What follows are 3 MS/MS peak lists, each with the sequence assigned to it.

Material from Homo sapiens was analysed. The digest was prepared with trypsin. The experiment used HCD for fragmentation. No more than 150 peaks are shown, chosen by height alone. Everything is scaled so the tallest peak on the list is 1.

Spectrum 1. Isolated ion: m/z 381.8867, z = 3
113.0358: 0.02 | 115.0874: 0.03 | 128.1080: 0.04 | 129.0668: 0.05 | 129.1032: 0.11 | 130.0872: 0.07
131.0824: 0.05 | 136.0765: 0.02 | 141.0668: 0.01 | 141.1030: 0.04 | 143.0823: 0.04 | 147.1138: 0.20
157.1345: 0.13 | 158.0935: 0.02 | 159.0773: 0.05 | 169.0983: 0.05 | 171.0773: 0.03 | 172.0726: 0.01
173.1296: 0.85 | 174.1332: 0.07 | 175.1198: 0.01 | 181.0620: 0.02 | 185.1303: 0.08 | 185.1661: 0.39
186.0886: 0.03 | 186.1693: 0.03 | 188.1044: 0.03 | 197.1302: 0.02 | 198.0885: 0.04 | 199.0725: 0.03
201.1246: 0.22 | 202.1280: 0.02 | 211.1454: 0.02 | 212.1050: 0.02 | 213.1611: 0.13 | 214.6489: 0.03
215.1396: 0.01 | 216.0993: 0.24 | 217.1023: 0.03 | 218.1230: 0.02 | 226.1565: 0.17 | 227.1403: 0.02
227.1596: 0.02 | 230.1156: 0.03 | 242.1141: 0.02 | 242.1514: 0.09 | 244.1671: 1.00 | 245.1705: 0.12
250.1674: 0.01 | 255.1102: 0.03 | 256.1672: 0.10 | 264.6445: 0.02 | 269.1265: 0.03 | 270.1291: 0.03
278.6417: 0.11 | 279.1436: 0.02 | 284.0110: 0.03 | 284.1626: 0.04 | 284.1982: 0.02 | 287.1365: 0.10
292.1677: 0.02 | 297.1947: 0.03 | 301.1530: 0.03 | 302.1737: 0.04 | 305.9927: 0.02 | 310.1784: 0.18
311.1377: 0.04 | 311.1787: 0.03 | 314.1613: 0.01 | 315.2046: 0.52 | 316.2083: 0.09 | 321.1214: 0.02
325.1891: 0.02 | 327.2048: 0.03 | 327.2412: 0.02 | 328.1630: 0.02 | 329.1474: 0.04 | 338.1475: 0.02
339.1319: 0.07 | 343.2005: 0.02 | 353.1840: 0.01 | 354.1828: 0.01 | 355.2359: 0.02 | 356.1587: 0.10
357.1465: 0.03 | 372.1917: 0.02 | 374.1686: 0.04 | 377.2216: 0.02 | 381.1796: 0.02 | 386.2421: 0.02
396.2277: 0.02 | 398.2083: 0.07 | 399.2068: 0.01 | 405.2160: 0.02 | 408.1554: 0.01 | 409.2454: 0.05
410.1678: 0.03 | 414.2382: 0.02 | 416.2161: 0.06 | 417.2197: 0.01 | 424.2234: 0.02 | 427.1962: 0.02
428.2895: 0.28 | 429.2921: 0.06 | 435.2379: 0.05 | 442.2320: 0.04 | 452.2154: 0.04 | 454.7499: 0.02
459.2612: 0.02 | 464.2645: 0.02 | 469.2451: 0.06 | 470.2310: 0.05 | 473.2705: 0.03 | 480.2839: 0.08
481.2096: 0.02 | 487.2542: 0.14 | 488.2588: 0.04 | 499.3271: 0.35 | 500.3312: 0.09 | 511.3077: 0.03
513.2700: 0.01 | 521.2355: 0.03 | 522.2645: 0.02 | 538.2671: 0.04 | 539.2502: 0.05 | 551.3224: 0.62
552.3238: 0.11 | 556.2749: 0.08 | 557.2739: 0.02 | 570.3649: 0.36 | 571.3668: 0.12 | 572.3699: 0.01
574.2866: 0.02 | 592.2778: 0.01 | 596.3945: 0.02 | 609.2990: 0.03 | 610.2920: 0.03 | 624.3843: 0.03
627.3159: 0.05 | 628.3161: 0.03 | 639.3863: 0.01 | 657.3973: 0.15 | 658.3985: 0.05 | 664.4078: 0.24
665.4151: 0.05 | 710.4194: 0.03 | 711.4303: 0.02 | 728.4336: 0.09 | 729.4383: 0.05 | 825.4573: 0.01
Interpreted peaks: 147.1138 (y1 +K), 244.1671 (y2 +P), 315.2046 (y3 +A), 428.2895 (y4 +I), 214.6489 (y4^2+), 499.3271 (y5 +A), 250.1674 (y5^2+), 570.3649 (y6 +A), 657.3973 (y7 +S), 728.4336 (y8 +A), 201.1246 (b2 +SI), 302.1737 (b3 +T), 416.2161 (b4 +N), 487.2542 (b5 +A), 574.2866 (b6 +S), 129.1032 (y1-H2O), 130.0872 (y1-NH3), 226.1565 (y2-H2O), 227.1403 (y2-NH3), 297.1947 (y3-H2O), 639.3863 (y7-H2O), 710.4194 (y8-H2O), 825.4573 (y9-NH3), 284.1626 (b3-H2O), 398.2083 (b4-H2O), 469.2451 (b5-H2O), 470.2310 (b5-NH3), 556.2749 (b6-H2O), 627.3159 (b7-H2O), 173.1296 (a2), 459.2612 (a5), 115.0874 (internal-AA-CO), 131.0824 (internal-AS-CO), 141.0668 (internal-AS-H2O), 141.1030 (internal-AP-CO), 143.0823 (internal-AA), 157.1345 (internal-AI-CO), 158.0935 (internal-NA-CO), 159.0773 (internal-AS), 169.0983 (internal-AP), 185.1303 (internal-AI), 186.0886 (internal-NA), 188.1044 (internal-TN-CO), 197.1302 (internal-IT-H2O), 198.0885 (internal-TN-H2O), 212.1050 (internal-ASA-H2O), 215.1396 (internal-IT), 216.0993 (internal-TN), 230.1156 (internal-ASA), 256.1672 (internal-AAI), 269.1265 (internal-TNA-H2O), 287.1365 (internal-TNA), 301.1530 (internal-ASAA), 327.2048 (internal-AAIA), 343.2005 (internal-SAAI), 374.1686 (internal-TNAS), 174.1332 (a2 iso1), 202.1280 (b2 iso1), 217.1023 (internal-TN iso1), 227.1596 (y2-H2O iso1), 245.1705 (y2 iso1), 316.2083 (y3 iso1), 417.2197 (b4 iso1), 429.2921 (y4 iso1), 488.2588 (b5 iso1), 500.3312 (y5 iso1), 557.2739 (b6-H2O iso1), 571.3668 (y6 iso1), 572.3699 (y6 iso2), 628.3161 (b7-H2O iso1), 658.3985 (y7 iso1), 729.4383 (y8 iso1)
Likeliest peptide: SITNASAAIAPK
ID confidence: 99%
Other contenders: none close
Calculated monoisotopic mass: 1142.6295 Da
Source protein: Cytochrome P450 4F12 (CYP4F12, Q9HCS2)
Position in protein: 109-120
Neutral mass: 1142.638 Da

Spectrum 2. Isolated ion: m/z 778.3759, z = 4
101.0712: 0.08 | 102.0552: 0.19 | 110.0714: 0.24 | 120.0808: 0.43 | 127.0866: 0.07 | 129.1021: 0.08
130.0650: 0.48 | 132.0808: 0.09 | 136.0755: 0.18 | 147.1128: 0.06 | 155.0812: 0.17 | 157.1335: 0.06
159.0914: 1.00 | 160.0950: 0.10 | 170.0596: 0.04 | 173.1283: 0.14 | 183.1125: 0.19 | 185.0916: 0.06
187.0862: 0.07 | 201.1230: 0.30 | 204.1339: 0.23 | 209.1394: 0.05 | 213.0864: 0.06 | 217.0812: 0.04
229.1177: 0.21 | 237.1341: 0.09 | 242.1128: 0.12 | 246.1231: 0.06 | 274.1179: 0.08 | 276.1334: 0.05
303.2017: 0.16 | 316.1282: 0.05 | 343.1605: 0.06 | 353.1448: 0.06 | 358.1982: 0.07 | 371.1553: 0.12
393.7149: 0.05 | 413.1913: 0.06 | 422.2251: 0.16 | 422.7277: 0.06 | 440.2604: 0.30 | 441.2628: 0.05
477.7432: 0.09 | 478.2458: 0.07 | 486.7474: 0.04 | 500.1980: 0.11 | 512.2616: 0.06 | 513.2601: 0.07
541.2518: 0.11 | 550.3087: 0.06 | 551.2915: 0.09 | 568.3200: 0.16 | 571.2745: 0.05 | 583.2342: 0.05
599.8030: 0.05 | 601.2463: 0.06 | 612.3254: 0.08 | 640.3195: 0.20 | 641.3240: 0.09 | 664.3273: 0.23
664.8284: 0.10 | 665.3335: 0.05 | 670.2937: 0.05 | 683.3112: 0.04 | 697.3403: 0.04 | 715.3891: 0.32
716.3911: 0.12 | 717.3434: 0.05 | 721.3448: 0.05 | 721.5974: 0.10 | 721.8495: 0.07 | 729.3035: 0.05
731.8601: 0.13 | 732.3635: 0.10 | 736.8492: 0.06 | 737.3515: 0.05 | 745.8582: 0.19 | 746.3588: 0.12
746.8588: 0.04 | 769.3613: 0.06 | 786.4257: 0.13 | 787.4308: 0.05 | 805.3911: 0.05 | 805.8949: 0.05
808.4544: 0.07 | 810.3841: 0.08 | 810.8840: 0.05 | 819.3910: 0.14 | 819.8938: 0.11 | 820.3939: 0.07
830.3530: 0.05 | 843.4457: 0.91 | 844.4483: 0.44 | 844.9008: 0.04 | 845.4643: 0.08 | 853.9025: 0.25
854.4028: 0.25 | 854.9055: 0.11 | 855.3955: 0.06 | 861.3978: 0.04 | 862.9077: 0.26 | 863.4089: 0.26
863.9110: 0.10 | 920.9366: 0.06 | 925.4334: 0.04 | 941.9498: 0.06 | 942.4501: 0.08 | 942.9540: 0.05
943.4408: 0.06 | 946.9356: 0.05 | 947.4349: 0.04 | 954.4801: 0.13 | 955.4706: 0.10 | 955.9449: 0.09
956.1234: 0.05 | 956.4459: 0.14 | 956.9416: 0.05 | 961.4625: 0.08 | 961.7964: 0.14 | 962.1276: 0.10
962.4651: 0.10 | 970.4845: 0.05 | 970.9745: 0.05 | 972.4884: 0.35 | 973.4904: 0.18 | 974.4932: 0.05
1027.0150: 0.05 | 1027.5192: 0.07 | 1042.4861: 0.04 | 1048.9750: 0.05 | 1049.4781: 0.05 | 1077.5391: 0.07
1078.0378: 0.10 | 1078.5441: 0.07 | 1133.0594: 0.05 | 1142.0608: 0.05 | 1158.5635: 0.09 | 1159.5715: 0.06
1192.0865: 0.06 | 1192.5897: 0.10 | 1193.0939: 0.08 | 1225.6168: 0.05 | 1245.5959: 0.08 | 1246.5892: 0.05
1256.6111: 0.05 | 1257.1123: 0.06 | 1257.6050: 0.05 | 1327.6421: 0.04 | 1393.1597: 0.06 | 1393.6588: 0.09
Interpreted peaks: 147.1128 (y1 +K), 204.1339 (y2 +G), 303.2017 (y3 +V), 440.2604 (y4 +H), 568.3200 (y5 +Q), 715.3891 (y6 +F), 358.1982 (y6^2+), 786.4257 (y7 +A), 393.7149 (y7^2+), 843.4457 (y8 +G), 422.2251 (y8^2+), 972.4884 (y9 +E), 486.7474 (y9^2+), 1158.5635 (y10 +W), 1245.5959 (y11 +S), 920.9366 (y15^2+), 1027.0150 (y17^2+ +LV), 1077.5391 (y18^2+ +T), 1192.0865 (y20^2+ +TQ), 1256.6111 (y21^2+ +E), 1393.1597 (y24^2+ +GSE), 961.4625 (y25^3+ +P), 721.3448 (y25^4+), 229.1177 (b2 +LD), 129.1021 (y1-H2O), 551.2915 (y5-NH3), 954.4801 (y9-H2O), 955.4706 (y9-NH3), 477.7432 (y9-H2O^2+), 571.2745 (y10-NH3^2+), 769.3613 (y13-H2O^2+), 1133.0594 (y19-NH3^2+), 201.1230 (a2), 127.0866 (internal-PG-CO), 155.0812 (internal-PG), 185.0916 (internal-DP-CO), 209.1394 (internal-HV-CO), 213.0864 (internal-DP), 217.0812 (internal-SE), 237.1341 (internal-HV), 242.1128 (internal-PGS), 246.1231 (internal-SW-CO), 274.1179 (internal-SW), 276.1334 (internal-FQ), 316.1282 (internal-WE), 371.1553 (internal-PGSE), 413.1913 (internal-FQH), 500.1980 (internal-PGSEE), 512.2616 (internal-FQHV), 601.2463 (internal-PGSEET), 101.0712 (Imm-Q), 102.0552 (Imm-E), 110.0714 (Imm-H), 120.0808 (Imm-F), 136.0755 (Imm-Y), 159.0914 (Imm-W), 160.0950 (Imm-W iso1), 422.7277 (y8^2+ iso1), 441.2628 (y4 iso1), 478.2458 (y9-H2O^2+ iso1), 716.3911 (y6 iso1), 721.5974 (y25^4+ iso1), 721.8495 (y25^4+ iso2), 787.4308 (y7 iso1), 844.4483 (y8 iso1), 961.7964 (y25^3+ iso1), 962.1276 (y25^3+ iso2), 962.4651 (y25^3+ iso3), 973.4904 (y9 iso1), 974.4932 (y9 iso2), 1027.5192 (y17^2+ iso1), 1078.0378 (y18^2+ iso1), 1078.5441 (y18^2+ iso2), 1159.5715 (y10 iso1), 1192.5897 (y20^2+ iso1), 1193.0939 (y20^2+ iso2), 1246.5892 (y11 iso1), 1257.1123 (y21^2+ iso1), 1257.6050 (y21^2+ iso2), 1393.6588 (y24^2+ iso1)
Likeliest peptide: LDPGSEETQTLVREYFSWEGAFQHVGK
ID confidence: 99%
Other contenders: none close
Calculated monoisotopic mass: 3109.4781 Da
Source protein: Elongation factor 1-gamma (EEF1G, P26641)
Position in protein: 402-428
Neutral mass: 3109.474 Da

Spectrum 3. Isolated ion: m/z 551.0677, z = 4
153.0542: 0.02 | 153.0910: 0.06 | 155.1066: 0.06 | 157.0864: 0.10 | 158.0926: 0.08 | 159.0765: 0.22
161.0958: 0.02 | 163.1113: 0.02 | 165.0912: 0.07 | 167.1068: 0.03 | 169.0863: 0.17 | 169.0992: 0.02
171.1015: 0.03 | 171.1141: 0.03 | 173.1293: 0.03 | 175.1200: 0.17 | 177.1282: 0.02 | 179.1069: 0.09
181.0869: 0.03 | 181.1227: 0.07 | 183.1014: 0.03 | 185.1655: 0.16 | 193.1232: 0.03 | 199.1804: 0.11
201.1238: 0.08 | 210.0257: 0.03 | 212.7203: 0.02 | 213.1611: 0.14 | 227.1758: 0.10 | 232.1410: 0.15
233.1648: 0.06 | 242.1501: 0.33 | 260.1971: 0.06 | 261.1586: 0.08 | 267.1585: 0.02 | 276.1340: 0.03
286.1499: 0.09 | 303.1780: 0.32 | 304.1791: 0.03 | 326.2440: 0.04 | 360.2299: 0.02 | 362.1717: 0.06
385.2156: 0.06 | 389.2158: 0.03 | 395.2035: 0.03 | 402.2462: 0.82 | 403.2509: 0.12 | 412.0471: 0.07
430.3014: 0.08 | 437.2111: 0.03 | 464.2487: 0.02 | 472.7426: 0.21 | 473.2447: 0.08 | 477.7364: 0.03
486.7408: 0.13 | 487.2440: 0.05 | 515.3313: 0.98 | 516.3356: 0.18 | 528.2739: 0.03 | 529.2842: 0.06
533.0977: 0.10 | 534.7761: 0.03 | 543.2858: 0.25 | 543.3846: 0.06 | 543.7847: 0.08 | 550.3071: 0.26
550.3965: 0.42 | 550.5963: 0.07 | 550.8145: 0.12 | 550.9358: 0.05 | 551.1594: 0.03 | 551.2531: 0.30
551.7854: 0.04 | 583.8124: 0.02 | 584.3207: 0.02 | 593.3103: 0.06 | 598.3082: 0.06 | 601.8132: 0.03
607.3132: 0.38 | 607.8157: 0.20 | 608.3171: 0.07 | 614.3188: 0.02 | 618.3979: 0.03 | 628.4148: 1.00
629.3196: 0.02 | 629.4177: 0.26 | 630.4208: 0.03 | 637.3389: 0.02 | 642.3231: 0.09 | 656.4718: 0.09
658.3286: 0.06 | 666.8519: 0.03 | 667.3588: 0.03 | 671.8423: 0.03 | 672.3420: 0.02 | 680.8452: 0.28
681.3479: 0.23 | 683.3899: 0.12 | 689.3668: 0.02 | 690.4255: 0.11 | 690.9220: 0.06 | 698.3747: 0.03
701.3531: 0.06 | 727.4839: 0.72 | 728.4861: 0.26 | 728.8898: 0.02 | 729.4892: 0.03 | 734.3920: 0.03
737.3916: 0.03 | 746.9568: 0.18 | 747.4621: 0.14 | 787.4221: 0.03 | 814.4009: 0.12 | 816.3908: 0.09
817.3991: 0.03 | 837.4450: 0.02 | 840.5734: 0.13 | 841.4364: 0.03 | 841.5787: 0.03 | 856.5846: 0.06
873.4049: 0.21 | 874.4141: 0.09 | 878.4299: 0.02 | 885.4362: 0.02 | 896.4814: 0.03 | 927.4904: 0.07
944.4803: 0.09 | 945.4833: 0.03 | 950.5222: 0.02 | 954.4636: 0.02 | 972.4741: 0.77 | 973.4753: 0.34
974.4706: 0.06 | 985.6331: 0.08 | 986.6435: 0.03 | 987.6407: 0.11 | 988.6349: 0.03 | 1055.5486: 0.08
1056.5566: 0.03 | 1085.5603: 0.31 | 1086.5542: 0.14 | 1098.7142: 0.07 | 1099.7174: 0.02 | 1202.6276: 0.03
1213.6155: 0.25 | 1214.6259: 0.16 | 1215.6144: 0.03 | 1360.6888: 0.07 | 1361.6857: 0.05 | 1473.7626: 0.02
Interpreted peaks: 175.1200 (y1 +R), 232.1410 (y2 +G), 303.1780 (y3 +A), 402.2462 (y4 +V), 515.3313 (y5 +L), 628.4148 (y6 +L), 727.4839 (y7 +V), 840.5734 (y8 +L), 987.6407 (y9 +F), 159.0765 (b2 +SA), 701.3531 (b7), 816.3908 (b8 +D), 873.4049 (b9 +G), 437.2111 (b9^2+), 972.4741 (b10 +V), 486.7408 (b10^2+), 1085.5603 (b11 +L), 543.2858 (b11^2+), 1213.6155 (b12 +Q), 607.3132 (b12^2+), 1360.6888 (b13 +F), 680.8452 (b13^2+), 1473.7626 (b14 +L), 737.3916 (b14^2+), 158.0926 (y1-NH3), 286.1499 (y3-NH3), 385.2156 (y4-NH3), 954.4636 (b10-H2O), 477.7364 (b10-H2O^2+), 534.7761 (b11-NH3^2+), 598.3082 (b12-H2O^2+), 671.8423 (b13-H2O^2+), 944.4803 (a10), 550.8145 (prec^4+), 171.1141 (internal-VA), 185.1655 (internal-VL-CO), 199.1804 (internal-LL-CO), 213.1611 (internal-VL), 227.1758 (internal-LL), 233.1648 (internal-FL-CO), 242.1501 (internal-LQ), 261.1586 (internal-FL), 276.1340 (internal-QF), 326.2440 (internal-LVL), 360.2299 (internal-FLV), 389.2158 (internal-LQF), 304.1791 (y3 iso1), 403.2509 (y4 iso1), 487.2440 (b10^2+ iso1), 516.3356 (y5 iso1), 543.7847 (b11^2+ iso1), 607.8157 (b12^2+ iso1), 608.3171 (b12^2+ iso2), 629.4177 (y6 iso1), 630.4208 (y6 iso2), 672.3420 (b13-H2O^2+ iso1), 681.3479 (b13^2+ iso1), 728.4861 (y7 iso1), 729.4892 (y7 iso2), 817.3991 (b8 iso1), 841.5787 (y8 iso1), 874.4141 (b9 iso1), 945.4833 (a10 iso1), 973.4753 (b10 iso1), 974.4706 (b10 iso2), 1086.5542 (b11 iso1), 1214.6259 (b12 iso1), 1361.6857 (b13 iso1)
Likeliest peptide: SAGSRIEDGVLQFLVLLVAGR with an M+1 precursor
ID confidence: 90%
Other contenders: none close
Calculated monoisotopic mass: 2199.2376 Da
Source protein: Collagen alpha-3(VI) chain (COL6A3, P12111)
Position in protein: 931-951
Neutral mass: 2200.242 Da (M+1 peak)